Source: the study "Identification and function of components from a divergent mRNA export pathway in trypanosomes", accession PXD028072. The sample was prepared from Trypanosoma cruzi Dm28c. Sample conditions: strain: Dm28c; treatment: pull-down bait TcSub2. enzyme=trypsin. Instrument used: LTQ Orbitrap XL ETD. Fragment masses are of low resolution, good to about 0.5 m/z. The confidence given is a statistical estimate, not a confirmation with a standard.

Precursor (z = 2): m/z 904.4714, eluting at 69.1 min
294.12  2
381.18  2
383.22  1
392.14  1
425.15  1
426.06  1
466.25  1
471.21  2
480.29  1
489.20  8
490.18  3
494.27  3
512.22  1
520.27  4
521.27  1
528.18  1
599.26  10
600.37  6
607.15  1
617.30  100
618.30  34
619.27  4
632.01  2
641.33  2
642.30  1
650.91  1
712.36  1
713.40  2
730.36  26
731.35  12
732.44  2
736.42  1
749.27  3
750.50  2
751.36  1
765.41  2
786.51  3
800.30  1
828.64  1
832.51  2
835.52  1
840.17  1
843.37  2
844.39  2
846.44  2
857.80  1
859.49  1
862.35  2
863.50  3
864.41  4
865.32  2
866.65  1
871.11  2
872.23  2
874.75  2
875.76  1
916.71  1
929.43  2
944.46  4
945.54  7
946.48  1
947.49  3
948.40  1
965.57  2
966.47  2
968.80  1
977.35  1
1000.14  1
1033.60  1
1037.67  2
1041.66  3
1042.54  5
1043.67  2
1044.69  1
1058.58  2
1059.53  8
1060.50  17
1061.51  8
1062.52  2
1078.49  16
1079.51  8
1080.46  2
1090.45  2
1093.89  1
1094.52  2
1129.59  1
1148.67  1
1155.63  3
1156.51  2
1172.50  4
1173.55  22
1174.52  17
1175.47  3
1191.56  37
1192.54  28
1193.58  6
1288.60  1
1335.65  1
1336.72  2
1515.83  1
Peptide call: LTEEYLDTILPPEFK
Posterior probability: 0.99
Modifications: none
Monoisotopic mass: 1806.9291 Da
Mass error: -0.5 ppm
Intensity explained: 72%
Bond coverage: 8 of 14
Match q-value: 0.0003
From protein: Splicing factor 3B subunit 1 (TCDM_06414, V5BGS5)
Location: 105-119
Organism: Trypanosoma cruzi
Measured neutral mass: 1806.928 Da
Order not fixed by the main ion series: L1-Y5, P12-E13, F14-K15
Peak assignments: 294.12 y2 | 520.27 y4 | 521.27 y4 M+1 | 599.26 y5-H2O | 617.30 y5 | 618.30 y5 M+1 | 730.36 y6 | 749.27 b6 | 843.37 y7 | 846.44 b7-H2O | 864.41 b7 | 865.32 b7 M+1 | 944.46 y8 | 947.49 b8-H2O | 948.40 b8-H2O M+1 | 1041.66 y9-H2O | 1042.54 y9-NH3 | 1043.67 y9-NH3 M+1 | 1059.53 y9 | 1060.50 b9-H2O | 1061.51 b9-H2O M+1 | 1078.49 b9 | 1079.51 b9 M+1 | 1155.63 y10-NH3 | 1156.51 y10-NH3 M+1 | 1172.50 y10 | 1173.55 b10-H2O | 1174.52 b10-H2O M+1 | 1191.56 b10 | 1192.54 b10 M+1